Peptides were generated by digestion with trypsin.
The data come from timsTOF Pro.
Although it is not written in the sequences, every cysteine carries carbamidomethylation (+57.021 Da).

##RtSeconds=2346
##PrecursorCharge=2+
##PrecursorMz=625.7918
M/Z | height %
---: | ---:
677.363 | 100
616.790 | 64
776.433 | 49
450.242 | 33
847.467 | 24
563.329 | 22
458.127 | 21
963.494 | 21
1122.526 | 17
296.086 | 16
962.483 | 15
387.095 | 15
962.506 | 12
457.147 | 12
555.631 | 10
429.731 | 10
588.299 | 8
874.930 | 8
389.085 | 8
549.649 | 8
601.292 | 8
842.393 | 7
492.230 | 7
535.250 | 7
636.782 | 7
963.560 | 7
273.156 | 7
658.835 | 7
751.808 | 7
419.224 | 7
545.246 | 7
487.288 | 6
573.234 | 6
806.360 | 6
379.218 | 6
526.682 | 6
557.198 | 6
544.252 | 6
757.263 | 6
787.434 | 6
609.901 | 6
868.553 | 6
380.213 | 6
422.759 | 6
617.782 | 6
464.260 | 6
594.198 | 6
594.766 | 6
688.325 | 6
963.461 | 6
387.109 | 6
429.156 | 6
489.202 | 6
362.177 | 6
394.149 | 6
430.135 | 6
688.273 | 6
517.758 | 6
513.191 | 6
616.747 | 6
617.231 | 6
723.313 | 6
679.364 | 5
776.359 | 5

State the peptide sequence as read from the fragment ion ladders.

The precursor is at m/z 625.7918, its charge is 2+, and its neutral mass is 1249.569 Da.

The y-ion series, read from the C-terminus, with a start of 19.018 (water plus a proton):
y? 450.242: +431.224 = a gap of unknown composition
y? 563.329: +113.087 = L/I
y? 677.363: +114.034 = N
y? 776.433: +99.070 = V
y? 847.467: +71.034 = A
y? 962.506: +115.039 = D
y? 1122.526: +160.020 = C(+57.02)
Delta mass, final y ion to intact peptide (MH+): 128.05 = Q

Putting the steps together: QCDAVNL{431.224}. This is not a full sequence. Read L as L or I.

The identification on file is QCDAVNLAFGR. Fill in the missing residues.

431.224 = AFGR (calculated 431.228)
Total: 1249.587 Da calculated, 1249.569 Da from the precursor.

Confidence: 0.99
Fragment matches: 362.18 -> y3-NH3, 380.21 -> y7-NH3++, 387.10 -> b3-NH3, 450.24 -> y4, 457.15 -> b4-H2O, 458.13 -> b4-NH3, 557.20 -> b5-NH3, 563.33 -> y5, 616.79 -> prec-H2O++, 677.36 -> y6, 688.27 -> b6, 776.43 -> y7, 847.47 -> y8, 962.51 -> y9, 1122.53 -> y10